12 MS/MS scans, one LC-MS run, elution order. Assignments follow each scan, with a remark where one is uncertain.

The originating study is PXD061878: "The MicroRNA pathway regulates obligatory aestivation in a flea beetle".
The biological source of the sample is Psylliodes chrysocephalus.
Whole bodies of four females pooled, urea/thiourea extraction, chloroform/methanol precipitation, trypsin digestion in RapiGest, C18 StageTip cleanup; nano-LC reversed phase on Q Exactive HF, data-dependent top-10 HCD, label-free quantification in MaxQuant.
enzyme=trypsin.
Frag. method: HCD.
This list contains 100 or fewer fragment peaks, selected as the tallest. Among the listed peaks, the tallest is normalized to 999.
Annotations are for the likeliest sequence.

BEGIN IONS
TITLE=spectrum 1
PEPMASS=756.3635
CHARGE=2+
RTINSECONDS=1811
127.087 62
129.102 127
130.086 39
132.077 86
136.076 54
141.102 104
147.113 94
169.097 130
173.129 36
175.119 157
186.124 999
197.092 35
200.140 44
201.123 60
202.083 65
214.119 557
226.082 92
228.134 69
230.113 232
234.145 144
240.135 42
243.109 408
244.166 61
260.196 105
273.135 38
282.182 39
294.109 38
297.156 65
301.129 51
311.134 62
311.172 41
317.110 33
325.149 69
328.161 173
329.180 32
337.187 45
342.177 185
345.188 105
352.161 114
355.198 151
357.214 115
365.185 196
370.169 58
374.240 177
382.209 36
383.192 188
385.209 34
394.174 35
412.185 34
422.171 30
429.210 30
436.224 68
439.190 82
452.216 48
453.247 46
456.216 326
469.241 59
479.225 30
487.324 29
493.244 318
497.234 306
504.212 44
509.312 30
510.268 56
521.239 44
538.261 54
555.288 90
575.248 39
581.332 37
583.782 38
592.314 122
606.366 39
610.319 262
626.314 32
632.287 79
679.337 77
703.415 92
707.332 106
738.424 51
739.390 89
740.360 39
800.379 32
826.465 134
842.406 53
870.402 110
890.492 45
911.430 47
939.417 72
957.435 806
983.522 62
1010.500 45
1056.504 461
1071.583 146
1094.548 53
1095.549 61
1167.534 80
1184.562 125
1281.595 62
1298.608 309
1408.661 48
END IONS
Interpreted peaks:
y1 +K: 147.113
y2 +S: 234.145
y3 +M: 365.185
y4 +A: 436.224
y5 +G: 493.244
y6 +V: 592.314
y7 +S[+27.9949]: 707.332
y8 +Y: 870.402
y9 +S: 957.435
y9^2: 479.225
y10 +V: 1056.504
y11 +Q: 1184.562
y12 +N: 1298.608
b2 +NV: 214.119
b3 +N: 328.161
b4 +Q: 456.216
b5 +V: 555.288
y1-18: 129.102
y1-17: 130.086
y9-18: 939.417
y11-17: 1167.534
y11-18^2: 583.782
b2-17: 197.092
b3-17: 311.134
b4-17: 439.190
b5-17: 538.261
a2: 186.124
internal QV-28: 200.140
internal QV: 228.134
internal NQ: 243.109
internal VNQ: 342.177
internal NQVS: 429.210
Imm-Y: 136.076
Putative peptide: NVNQVSYS[+27.9949]VGAMSK
Probability correct: 0.50
Other candidates: NVNQVS[+27.9949]YSVGAMSK [0.40]
Too few site-determining ions to place the modification firmly.

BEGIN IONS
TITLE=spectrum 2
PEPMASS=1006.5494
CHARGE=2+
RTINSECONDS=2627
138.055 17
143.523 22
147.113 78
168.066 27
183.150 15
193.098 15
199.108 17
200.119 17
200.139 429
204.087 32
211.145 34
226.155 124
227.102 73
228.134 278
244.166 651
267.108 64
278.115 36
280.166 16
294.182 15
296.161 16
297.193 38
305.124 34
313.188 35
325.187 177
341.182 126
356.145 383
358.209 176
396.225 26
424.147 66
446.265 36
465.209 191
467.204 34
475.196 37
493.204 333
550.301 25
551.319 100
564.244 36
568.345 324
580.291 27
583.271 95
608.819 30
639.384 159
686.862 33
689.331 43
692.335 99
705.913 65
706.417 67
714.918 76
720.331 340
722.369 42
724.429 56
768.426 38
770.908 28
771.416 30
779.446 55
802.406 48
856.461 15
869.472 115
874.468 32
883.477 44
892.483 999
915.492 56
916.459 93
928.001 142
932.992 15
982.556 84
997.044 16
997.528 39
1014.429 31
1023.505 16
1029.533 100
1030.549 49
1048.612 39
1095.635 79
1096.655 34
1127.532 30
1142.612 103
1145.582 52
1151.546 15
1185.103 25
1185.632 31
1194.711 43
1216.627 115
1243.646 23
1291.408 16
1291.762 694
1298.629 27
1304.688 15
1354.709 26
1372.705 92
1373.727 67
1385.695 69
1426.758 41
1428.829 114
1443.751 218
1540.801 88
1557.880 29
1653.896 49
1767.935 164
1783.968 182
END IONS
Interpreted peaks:
y1 +K: 147.113
y2 +P: 244.166
y3 +N: 358.209
y5 +PL: 568.345
y6 +A: 639.384
y7 +E: 768.426
y8 +T: 869.472
y9 +L: 982.556
y10 +L: 1095.635
y11 +V: 1194.711
y12 +P: 1291.762
y13 +H: 1428.829
y13^2: 714.918
y2-18: 226.155
y3-17: 341.182
y5-17: 551.319
y13-18^2: 705.913
internal PLN: 325.187
internal APLN: 396.225
y13-18^2 M+1: 706.417
Putative peptide: [+57.0215]-ISPDNHPVLLTEAPLNPK
Probability correct: 0.75
Other candidates: n/a

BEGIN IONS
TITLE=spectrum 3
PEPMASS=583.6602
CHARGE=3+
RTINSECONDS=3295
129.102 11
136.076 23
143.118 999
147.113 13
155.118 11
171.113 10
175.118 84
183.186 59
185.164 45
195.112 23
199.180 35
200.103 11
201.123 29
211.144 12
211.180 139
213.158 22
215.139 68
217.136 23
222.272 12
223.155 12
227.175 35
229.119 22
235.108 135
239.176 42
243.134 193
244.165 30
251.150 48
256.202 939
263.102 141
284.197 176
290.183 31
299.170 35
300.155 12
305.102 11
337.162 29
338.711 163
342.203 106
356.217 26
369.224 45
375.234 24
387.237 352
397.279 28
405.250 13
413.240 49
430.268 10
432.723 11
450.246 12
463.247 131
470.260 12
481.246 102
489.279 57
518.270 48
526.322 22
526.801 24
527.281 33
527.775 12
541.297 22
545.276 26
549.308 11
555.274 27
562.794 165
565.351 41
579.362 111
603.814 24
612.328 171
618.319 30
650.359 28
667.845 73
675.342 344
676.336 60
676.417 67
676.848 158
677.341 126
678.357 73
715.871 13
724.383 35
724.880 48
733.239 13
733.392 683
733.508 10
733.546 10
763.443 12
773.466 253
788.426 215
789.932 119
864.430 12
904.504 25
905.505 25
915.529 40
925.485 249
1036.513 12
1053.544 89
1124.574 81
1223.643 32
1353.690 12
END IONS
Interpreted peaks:
y1 +R: 175.118
y3 +TV: 375.234
y4 +N: 489.279
y5 +E: 618.319
y6 +G: 675.342
y7 +L: 788.426
y8 +H: 925.485
y8^2: 463.247
y9 +Q: 1053.544
y10 +A: 1124.574
y10^2: 562.794
y11 +V: 1223.643
y11^2: 612.328
y12^2 +E: 676.848
y13^2 +L: 733.392
y14^2 +I: 789.932
b1 +[+57.0215]-L: 171.113
b2 +I: 284.197
b3 +L: 397.279
b4 +E: 526.322
y9-17: 1036.513
y9-18^2: 518.270
y11-17^2: 603.814
y12-18^2: 667.845
y13-18^2: 724.383
y13-17^2: 724.880
a1: 143.118
a2: 256.202
internal IL-28: 199.180
internal AQ: 200.103
internal TV: 201.123
internal LE-28: 215.139
internal HL-28: 223.155
internal IL: 227.175
internal EV: 229.119
internal LE: 243.134
internal HL: 251.150
internal VAQ: 299.170
internal EVA: 300.155
internal AQH: 337.162
internal LEV: 342.203
internal ILE: 356.217
internal LEVA: 413.240
internal AQHL: 450.246
Putative peptide: [+57.0215]-LILEVAQHLGENTVR
Probability correct: 0.80
Other candidates: n/a

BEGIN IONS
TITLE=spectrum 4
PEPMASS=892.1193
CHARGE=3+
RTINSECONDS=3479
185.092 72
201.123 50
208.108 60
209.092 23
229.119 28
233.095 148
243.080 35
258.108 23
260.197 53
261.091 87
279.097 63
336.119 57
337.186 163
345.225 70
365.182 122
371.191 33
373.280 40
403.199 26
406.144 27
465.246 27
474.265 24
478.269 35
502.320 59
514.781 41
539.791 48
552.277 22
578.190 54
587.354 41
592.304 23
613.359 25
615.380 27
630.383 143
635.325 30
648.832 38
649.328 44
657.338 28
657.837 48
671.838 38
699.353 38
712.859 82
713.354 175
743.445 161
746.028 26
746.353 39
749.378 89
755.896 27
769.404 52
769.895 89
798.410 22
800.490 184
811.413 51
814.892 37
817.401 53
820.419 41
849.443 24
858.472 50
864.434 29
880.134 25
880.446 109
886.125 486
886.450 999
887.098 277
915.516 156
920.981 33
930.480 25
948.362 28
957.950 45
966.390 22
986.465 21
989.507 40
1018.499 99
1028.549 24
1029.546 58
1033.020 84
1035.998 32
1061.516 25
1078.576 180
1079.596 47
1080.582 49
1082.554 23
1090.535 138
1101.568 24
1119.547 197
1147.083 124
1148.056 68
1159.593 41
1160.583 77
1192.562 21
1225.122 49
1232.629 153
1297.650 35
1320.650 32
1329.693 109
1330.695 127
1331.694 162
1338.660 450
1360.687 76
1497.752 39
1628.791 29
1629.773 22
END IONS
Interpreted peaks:
y3 +GIR: 345.225
y4 +E: 474.265
y5 +L: 587.354
y7 +GV: 743.445
y8 +N[+0.9840]: 858.472
y9 +C[+57.0215]: 1018.499
y10 +T: 1119.547
y11 +L: 1232.629
y12 +Q: 1360.687
y13 +H: 1497.752
y13^2: 749.378
y14 +M: 1628.791
y14^2: 814.892
y15^2 +V: 864.434
y16^2 +L: 920.981
y17^2 +H: 989.507
y18^2 +S: 1033.020
y19^2 +D: 1090.535
y20^2 +I: 1147.083
y22^2 +GV: 1225.122
b12^2: 657.837
y12-18^2: 671.838
b2-18: 208.108
b2-17: 209.092
b4-17: 365.182
b5-17: 478.269
b6-18: 592.304
b9-17: 930.480
b9-18^2: 465.246
b10-18: 1028.549
b10-17: 1029.546
b10-18^2: 514.781
b11-18: 1159.593
b11-17: 1160.583
b12-17: 1297.650
b12-18^2: 648.832
b12-17^2: 649.328
b13-18^2: 712.859
b13-17^2: 713.354
b14-18^2: 769.404
b14-17^2: 769.895
b15-17^2: 820.419
b17-17^2: 957.950
b18-17^2: 986.465
b19-17^2: 1035.998
parent-18^3: 886.125
parent-17^3: 886.450
internal ID-28: 201.123
internal ID: 229.119
Putative peptide: QPGVIDSHLVMHQLTC[+57.0215]N[+0.9840]GVLEGIR
Probability correct: 0.99
Other candidates: n/a

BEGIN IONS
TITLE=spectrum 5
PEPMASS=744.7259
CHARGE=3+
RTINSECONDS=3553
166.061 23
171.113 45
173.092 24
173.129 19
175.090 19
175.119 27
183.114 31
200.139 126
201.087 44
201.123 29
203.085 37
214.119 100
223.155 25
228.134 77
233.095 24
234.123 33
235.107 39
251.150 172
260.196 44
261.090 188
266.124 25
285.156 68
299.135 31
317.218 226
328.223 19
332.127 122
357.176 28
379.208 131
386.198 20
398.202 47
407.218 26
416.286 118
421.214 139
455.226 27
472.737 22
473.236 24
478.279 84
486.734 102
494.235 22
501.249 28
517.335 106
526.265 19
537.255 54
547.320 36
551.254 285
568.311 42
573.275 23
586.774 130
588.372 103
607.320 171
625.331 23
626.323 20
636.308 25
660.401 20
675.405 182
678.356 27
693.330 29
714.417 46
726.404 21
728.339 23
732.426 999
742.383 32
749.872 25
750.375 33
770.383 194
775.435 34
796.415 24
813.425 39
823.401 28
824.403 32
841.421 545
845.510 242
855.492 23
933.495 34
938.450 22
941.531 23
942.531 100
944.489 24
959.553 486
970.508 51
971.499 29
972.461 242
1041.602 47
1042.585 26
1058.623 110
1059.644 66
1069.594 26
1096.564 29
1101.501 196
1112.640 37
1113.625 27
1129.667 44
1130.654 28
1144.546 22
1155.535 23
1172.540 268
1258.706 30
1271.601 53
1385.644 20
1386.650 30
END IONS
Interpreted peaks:
y2 +LK: 260.196
y3 +G: 317.218
y4 +V: 416.286
y5 +T: 517.335
y6 +A: 588.372
y7 +S: 675.405
y8 +G: 732.426
y9 +L: 845.510
y10 +N: 959.553
y11 +V: 1058.623
y12 +A: 1129.667
y13 +E: 1258.706
b2 +LH: 251.150
b3 +Q: 379.208
b4 +V: 478.279
b5 +E: 607.320
b6 +Y: 770.383
b7 +A: 841.421
b7^2: 421.214
b8 +M: 972.461
b8^2: 486.734
b9 +E: 1101.501
b9^2: 551.254
b10 +A: 1172.540
b10^2: 586.774
b11 +V: 1271.601
b11^2: 636.308
b12 +N: 1385.644
b12^2: 693.330
b13^2 +L: 749.872
y8-18: 714.417
y10-17: 942.531
y11-17: 1041.602
y12-17: 1112.640
a2: 223.155
a6: 742.383
a7: 813.425
a10: 1144.546
internal AV: 171.113
internal AT: 173.092
internal TV-28: 173.129
internal AM-28: 175.090
internal TV-18: 183.114
internal QV-28: 200.139
internal EA: 201.087
internal TV: 201.123
internal AM: 203.085
internal VN: 214.119
internal QV: 228.134
internal ME-28: 233.095
internal YA: 235.107
internal ME: 261.090
internal HQ: 266.124
internal AVN: 285.156
internal AME: 332.127
internal QVE: 357.176
internal HQVE: 494.235
b13^2 M+1: 750.375
b12 M+1: 1386.650
Putative peptide: LHQVEYAMEAVNLGSATVGLK as its M+2 isotope
Probability correct: 0.99
Other candidates: n/a

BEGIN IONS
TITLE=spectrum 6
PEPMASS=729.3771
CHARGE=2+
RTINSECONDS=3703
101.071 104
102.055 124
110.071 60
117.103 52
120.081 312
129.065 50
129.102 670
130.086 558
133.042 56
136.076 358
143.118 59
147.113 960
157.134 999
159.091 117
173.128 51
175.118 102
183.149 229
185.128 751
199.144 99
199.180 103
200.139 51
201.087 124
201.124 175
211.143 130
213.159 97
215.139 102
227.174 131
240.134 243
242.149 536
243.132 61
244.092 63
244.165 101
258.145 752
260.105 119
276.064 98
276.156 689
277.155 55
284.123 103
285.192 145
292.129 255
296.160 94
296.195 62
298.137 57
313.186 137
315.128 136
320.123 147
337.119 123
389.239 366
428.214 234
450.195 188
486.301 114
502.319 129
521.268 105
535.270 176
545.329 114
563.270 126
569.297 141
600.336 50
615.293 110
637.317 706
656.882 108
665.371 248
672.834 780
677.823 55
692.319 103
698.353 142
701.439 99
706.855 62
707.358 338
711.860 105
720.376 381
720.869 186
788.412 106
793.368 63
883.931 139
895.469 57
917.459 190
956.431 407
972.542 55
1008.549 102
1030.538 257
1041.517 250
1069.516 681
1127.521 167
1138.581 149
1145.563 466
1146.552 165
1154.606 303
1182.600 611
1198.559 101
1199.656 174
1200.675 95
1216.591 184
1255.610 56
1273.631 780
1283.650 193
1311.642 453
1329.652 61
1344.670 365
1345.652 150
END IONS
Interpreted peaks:
y1 +K: 147.113
y2 +E: 276.156
y3 +L: 389.239
y4 +L: 502.319
y7 +ETY: 895.469
y8 +I: 1008.549
y9 +D[+21.9819]: 1145.563
y10 +A: 1216.591
y11 +G: 1273.631
y11^2: 637.317
y12 +A: 1344.670
y12^2: 672.834
b2 +LA: 185.128
b3 +G: 242.149
b4 +A: 313.186
b5 +D[+21.9819]: 450.195
b7 +IE: 692.319
b8 +T: 793.368
b9 +Y: 956.431
b10 +L: 1069.516
b11 +L: 1182.600
b12 +E: 1311.642
y1-18: 129.102
y1-17: 130.086
y2-18: 258.145
y11-18: 1255.610
a2: 157.134
a4: 285.192
a10: 1041.517
a11: 1154.606
a12: 1283.650
parent-18^2: 720.376
parent-17^2: 720.869
internal AG-28: 101.071
internal AG: 129.065
internal LL-28: 199.180
internal IE-28: 215.139
internal LL: 227.174
internal IE: 243.132
internal YL: 277.155
Imm-E: 102.055
Imm-Y: 136.076
Putative peptide: LAGADIETYLLEK with a sodium ion in place of a proton (+21.982 Da); the site is not settled
Probability correct: 0.90
Other candidates: n/a

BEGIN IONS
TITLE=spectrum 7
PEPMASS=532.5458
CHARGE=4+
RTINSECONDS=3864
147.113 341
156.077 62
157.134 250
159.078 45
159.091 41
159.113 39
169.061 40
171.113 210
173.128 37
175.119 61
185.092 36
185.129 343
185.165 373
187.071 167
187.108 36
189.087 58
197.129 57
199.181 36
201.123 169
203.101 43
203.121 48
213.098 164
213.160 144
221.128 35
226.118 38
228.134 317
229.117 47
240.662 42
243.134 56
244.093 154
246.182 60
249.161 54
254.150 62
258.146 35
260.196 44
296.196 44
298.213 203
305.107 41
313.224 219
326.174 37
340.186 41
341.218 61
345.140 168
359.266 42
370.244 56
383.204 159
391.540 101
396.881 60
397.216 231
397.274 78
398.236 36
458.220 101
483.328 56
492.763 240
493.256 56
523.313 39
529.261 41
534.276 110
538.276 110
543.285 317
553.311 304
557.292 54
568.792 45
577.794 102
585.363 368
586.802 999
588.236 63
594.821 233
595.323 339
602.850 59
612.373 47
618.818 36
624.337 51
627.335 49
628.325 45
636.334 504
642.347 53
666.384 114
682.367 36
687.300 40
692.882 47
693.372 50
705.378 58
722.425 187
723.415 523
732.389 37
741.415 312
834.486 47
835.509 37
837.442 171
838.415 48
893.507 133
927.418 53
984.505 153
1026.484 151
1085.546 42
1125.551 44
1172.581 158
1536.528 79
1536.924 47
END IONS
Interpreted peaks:
y1 +K: 147.113
y2 +V: 246.182
y3 +L: 359.266
y5 +PE: 585.363
y6 +H: 722.425
y7 +D: 837.442
y8 +F: 984.505
y8^2: 492.763
y9^2 +T: 543.285
y10 +S: 1172.581
y10^2: 586.802
y10^3: 391.540
y11^2 +V: 636.334
y12^2 +I: 692.882
b2 +LA: 185.129
b3 +L: 298.213
b4 +V: 397.274
b7 +TGG: 612.373
b8 +E: 741.415
y9-18^2: 534.276
y10-18^2: 577.794
y11-18^2: 627.335
b8-18: 723.415
a2: 157.134
internal TG: 159.078
internal VS-28: 159.113
internal GE-18: 169.061
internal VT-28: 173.128
internal LV-28: 185.165
internal GE: 187.071
internal VS: 187.108
internal ST: 189.087
internal VT: 201.123
internal LV: 213.160
internal EI: 243.134
internal GGE: 244.093
internal VTG: 258.146
internal PEL: 340.186
internal TGGE: 345.140
Putative peptide: LALVTGGEIVSTFDHPELVK as its M+2 isotope
Probability correct: 0.99
Other candidates: n/a

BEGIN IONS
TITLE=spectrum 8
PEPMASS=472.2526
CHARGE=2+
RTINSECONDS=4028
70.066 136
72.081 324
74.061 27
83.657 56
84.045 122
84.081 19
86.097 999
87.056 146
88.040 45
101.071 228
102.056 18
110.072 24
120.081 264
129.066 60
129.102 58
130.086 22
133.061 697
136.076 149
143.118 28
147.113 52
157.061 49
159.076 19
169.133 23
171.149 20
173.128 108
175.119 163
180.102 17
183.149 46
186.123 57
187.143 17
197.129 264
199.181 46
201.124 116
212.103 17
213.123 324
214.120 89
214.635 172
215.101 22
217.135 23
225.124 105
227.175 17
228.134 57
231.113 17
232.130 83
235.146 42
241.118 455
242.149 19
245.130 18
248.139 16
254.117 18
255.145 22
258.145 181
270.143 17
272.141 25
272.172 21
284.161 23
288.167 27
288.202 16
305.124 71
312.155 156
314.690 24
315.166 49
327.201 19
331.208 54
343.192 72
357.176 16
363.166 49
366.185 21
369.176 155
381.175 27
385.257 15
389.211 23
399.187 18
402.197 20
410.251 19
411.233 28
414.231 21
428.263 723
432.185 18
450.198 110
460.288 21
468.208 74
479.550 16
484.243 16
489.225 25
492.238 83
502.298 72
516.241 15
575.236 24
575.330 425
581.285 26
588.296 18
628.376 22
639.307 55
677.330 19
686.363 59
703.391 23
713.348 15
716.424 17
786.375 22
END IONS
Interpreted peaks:
y1 +R: 175.119
y3 +VG: 331.208
y4 +P: 428.263
y4^2: 214.635
y5 +F: 575.330
y5^2: 288.167
y6 +Q[-17.0265]: 686.363
b3 +SGL: 258.145
b4 +Q[-17.0265]: 369.176
b5 +F: 516.241
y4-18: 410.251
y4-17: 411.233
internal PV-28: 169.133
internal PV: 197.129
internal FP-28: 217.135
internal LQ[-17.0265]: 225.124
internal FP: 245.130
Imm-P: 70.066
Imm-V: 72.081
Imm-L/I: 86.097
Imm-F: 120.081
Putative peptide: SGLQ[-17.0265]FPVGR
Probability correct: 0.35
Other candidates: n/a

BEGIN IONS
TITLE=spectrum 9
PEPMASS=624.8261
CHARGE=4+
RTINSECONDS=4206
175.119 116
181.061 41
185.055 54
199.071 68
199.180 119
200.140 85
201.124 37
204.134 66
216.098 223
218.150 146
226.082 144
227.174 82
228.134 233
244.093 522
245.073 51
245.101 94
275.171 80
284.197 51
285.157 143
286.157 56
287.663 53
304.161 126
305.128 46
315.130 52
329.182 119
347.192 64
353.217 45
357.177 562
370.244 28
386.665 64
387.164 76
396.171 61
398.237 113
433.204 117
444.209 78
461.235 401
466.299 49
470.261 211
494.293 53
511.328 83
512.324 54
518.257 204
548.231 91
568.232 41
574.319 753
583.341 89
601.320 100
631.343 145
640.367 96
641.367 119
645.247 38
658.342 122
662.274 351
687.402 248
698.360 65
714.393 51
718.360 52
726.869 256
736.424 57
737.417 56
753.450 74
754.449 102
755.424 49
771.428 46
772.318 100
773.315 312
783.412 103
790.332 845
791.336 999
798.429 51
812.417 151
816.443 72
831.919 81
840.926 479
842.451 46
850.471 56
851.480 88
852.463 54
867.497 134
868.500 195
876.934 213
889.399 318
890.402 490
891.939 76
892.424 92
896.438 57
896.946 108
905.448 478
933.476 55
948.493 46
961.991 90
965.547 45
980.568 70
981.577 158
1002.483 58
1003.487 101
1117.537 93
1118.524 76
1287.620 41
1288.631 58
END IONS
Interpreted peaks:
y2 +AK: 218.150
y3 +E: 347.192
y4 +N: 461.235
y5 +L: 574.319
y5^2: 287.663
y6 +L: 687.402
y7 +E: 816.443
y15^2: 891.939
y16^2 +L: 948.493
b5: 601.320
b12^2: 726.869
b13^2 +L: 783.412
b14^2 +D: 840.926
b15^2 +E: 905.448
b16^2 +L: 961.991
y2-18: 200.140
y2-17: 201.124
y3-18: 329.182
y4-17: 444.209
y7-18: 798.429
b3-18: 353.217
b12-17^2: 718.360
b14-18^2: 831.919
b15-18^2: 896.438
internal NEA: 315.130
internal LNE: 357.177
internal ELLN: 470.261
b15-18^2 M+1: 896.946
Putative peptide: KLETELQTLH[+57.0215]SDLDELLNEAK
Probability correct: 0.50
Other candidates: [+57.0215]-KLETELQTLHSDLDELLNEAK [0.05]; KLETELQTLHSD[+57.0215]LDELLNEAK [0.05]
Too few site-determining ions to place the modification firmly.

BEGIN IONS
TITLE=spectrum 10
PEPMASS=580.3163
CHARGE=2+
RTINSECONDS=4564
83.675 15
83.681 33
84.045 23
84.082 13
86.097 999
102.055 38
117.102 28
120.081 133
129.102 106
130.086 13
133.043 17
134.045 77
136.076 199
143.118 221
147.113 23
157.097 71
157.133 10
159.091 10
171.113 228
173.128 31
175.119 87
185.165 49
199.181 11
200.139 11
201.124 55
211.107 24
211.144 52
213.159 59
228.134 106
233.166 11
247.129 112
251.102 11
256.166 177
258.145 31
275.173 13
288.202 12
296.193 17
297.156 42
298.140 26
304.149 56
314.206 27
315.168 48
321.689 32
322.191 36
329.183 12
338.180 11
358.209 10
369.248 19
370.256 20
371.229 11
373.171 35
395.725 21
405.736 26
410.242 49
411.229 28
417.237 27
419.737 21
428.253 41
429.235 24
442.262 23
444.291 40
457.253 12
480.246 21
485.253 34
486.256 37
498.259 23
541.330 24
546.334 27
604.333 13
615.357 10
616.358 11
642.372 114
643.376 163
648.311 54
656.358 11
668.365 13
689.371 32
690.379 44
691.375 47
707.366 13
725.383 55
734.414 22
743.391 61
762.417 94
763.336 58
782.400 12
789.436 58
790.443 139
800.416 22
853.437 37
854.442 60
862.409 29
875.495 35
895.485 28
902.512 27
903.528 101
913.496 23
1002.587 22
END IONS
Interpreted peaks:
y1 +N[+0.9840]: 134.045
y2 +L: 247.129
y3 +G: 304.149
y4 +I: 417.237
b2 +VQ: 228.134
b3 +S: 315.168
b4 +L: 428.253
b5 +I: 541.330
b6 +D: 656.358
b7 +S: 743.391
b9 +IG: 913.496
y5-18: 486.256
b2-17: 211.107
b3-18: 297.156
b3-17: 298.140
b4-18: 410.242
b4-17: 411.229
b7-18: 725.383
b9-18: 895.485
a2: 200.139
internal SIG: 258.145
internal SLI: 314.206
internal QSL: 329.183
internal SIGL: 371.229
internal DSIG: 373.171
internal SLID: 429.235
Imm-Q-17: 84.045
Imm-L/I: 86.097
Putative peptide: VQSLIDSIGLN[+0.9840]
Probability correct: 0.99
Other candidates: n/a

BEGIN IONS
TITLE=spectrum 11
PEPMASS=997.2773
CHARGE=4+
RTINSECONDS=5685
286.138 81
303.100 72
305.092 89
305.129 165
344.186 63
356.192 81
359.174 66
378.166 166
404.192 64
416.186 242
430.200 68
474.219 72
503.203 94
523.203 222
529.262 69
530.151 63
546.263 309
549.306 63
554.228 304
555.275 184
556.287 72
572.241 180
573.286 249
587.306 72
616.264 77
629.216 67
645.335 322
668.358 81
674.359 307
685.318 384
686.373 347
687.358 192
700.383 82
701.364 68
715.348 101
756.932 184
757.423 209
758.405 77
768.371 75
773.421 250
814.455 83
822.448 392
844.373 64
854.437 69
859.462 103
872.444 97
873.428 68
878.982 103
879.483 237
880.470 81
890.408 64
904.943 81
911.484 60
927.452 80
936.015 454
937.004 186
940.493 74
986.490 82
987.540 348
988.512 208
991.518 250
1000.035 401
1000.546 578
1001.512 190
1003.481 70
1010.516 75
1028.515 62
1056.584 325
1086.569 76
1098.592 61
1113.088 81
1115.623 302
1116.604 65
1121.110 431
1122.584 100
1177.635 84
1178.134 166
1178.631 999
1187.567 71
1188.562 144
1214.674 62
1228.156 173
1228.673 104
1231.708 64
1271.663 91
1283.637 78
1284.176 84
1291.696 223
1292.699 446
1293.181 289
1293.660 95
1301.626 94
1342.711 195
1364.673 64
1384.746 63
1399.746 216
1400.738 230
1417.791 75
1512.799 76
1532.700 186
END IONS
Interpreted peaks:
y6: 674.359
y7 +V: 773.421
y9 +TI: 987.540
y10 +Q: 1115.623
y11 +V: 1214.674
y13 +NA: 1399.746
y13^2: 700.383
y14^2 +I: 756.932
y15^2 +M: 822.448
y16^2 +L: 878.982
y17^2 +N: 936.015
y18^2 +Q: 1000.035
y19^2 +L: 1056.584
y20^2 +E: 1121.110
y21^2 +L: 1177.635
y22^2 +T: 1228.156
y23^2 +E: 1292.699
b3 +VAD: 286.138
b6 +SSL: 573.286
b7 +I: 686.373
b8 +W: 872.444
b9 +N: 986.490
b11 +SD: 1188.562
b12 +L: 1301.626
y10-17: 1098.592
y10-18^2: 549.306
y18-17^2: 991.518
y23-17^2: 1284.176
b6-18: 555.275
b7-18: 668.358
b8-18: 854.437
b12-18: 1283.637
internal LQN: 356.192
internal NLM: 359.174
y16^2 M+1: 879.483
y21^2 M+1: 1178.134
y21^2 M+2: 1178.631
y13 M+1: 1400.738
Putative peptide: VADSSLIWNSDLVETLELQNLMINAVQTIVGAENRK as its M+2 isotope
Probability correct: 0.99
Other candidates: n/a

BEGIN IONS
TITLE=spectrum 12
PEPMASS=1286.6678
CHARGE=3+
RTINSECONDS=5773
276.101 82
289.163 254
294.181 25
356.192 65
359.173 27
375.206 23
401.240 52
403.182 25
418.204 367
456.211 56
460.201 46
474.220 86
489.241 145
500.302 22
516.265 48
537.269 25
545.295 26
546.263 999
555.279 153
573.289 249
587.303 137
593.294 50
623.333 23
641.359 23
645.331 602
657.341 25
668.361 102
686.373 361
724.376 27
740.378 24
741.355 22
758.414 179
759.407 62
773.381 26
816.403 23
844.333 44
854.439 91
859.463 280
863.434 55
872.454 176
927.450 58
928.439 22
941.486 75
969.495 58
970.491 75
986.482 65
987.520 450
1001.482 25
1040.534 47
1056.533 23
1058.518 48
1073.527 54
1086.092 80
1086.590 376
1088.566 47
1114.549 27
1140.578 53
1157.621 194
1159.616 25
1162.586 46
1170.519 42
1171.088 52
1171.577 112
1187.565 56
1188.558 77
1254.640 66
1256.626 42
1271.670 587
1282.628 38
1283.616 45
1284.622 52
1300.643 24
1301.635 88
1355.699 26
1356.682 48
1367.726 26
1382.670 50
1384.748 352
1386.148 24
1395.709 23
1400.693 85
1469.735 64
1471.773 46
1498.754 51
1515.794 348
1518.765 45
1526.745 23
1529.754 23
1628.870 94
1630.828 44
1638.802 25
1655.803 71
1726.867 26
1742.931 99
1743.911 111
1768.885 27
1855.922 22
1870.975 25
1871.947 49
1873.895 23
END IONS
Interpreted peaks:
y2 +NR: 289.163
y3 +E: 418.204
y4 +A: 489.241
y5 +G: 546.263
y6 +V: 645.331
y7 +I: 758.414
y8 +T: 859.463
y9 +Q: 987.520
y10 +V: 1086.590
y11 +A: 1157.621
y12 +N: 1271.670
y13 +I: 1384.748
y14 +M: 1515.794
y15 +L: 1628.870
y16 +N: 1742.931
y17 +Q: 1870.975
b5: 460.201
b6 +L: 573.289
b7 +I: 686.373
b8 +W: 872.454
b9 +N: 986.482
b10 +S: 1073.527
b11 +D: 1188.558
b12 +L: 1301.635
b13 +V: 1400.693
b14 +E: 1529.754
y9-17: 970.491
y12-17: 1254.640
y13-17: 1367.726
y14-17: 1498.754
b6-18: 555.279
b7-18: 668.361
b8-18: 854.439
b12-18: 1283.616
b12-17: 1284.622
b16-17: 1726.867
b17-17: 1855.922
a6: 545.295
internal LQN: 356.192
internal NLM: 359.173
internal SSLI: 401.240
internal DSSL: 403.182
Putative peptide: VADSSLIWNSDLVETLELQNLMINAVQTIVGAENR as its M+2 isotope
Probability correct: 0.95
Other candidates: n/a